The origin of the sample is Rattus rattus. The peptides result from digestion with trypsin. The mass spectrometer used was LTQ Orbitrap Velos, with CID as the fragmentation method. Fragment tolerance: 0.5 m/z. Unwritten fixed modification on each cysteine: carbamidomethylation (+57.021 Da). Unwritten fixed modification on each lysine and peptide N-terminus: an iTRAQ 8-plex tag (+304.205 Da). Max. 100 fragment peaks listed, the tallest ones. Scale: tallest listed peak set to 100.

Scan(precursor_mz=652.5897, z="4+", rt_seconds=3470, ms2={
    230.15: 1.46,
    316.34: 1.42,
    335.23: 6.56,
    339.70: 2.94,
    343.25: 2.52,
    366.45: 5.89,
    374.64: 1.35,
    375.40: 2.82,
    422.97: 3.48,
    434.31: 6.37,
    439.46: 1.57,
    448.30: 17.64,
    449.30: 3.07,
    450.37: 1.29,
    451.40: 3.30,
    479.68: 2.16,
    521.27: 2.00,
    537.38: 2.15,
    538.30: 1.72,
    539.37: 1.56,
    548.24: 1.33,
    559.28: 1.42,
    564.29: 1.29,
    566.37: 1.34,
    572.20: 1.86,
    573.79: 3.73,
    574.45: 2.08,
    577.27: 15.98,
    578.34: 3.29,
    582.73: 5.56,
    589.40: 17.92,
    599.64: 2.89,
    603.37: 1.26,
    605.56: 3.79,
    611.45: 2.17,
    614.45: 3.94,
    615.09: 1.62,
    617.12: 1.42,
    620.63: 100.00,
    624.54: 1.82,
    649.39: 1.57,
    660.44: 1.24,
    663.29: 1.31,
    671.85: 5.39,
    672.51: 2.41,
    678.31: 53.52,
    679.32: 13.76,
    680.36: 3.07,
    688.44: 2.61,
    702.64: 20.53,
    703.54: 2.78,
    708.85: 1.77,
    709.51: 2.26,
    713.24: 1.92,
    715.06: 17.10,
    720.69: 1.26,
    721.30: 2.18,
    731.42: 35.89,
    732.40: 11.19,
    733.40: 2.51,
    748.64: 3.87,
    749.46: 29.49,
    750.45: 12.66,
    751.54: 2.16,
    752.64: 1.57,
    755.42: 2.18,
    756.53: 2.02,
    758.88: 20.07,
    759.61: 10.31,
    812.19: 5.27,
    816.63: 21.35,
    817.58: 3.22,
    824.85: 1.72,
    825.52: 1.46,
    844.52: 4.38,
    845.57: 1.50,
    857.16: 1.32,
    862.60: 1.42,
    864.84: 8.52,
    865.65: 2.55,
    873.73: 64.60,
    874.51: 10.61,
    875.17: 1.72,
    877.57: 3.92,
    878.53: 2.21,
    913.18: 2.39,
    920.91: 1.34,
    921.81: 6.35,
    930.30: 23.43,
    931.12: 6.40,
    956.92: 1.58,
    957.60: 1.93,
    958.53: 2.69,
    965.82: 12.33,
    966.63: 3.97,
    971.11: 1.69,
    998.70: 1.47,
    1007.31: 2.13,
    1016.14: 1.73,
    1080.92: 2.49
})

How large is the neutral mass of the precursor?
It comes to 2606.330 Da, via (m/z − 1.00728) × 4.

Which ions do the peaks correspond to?
335.23 -> y2, 448.30 -> y3, 577.27 -> y4, 678.31 -> y5, 339.70 -> y5²⁺, 749.46 -> y6, 731.42 -> y12²⁺, 620.63 -> y15³⁺, 434.31 -> b1, 877.57 -> b5, 702.64 -> b9²⁺, 758.88 -> b10²⁺, 816.63 -> b11²⁺, 873.73 -> b12²⁺, 965.82 -> b14²⁺, 844.52 -> y7-H2O, 958.53 -> y8-H2O, 864.84 -> b12-H2O²⁺ or b12-NH3²⁺, 930.30 -> b13²⁺ or y15²⁺, 449.30 -> y3 M+1, 578.34 -> y4 M+1, 679.32 -> y5 M+1, 750.45 -> y6 M+1, 845.57 -> y7-H2O M+1, 878.53 -> b5 M+1

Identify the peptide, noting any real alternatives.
{"ESQVELREQIDNLATELCR": "almost certain, 99%"}

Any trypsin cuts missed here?
Missed cleavage count: 1; located after R7.

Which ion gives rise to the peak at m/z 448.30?
m/z 448.30: y3, the last 3 residues (LCR), charge 1+.

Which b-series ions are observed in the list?
b1, b5, b9, b10, b11, b12 and b14.

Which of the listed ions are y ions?
y2, y3, y4, y5, y6, y12 and y15.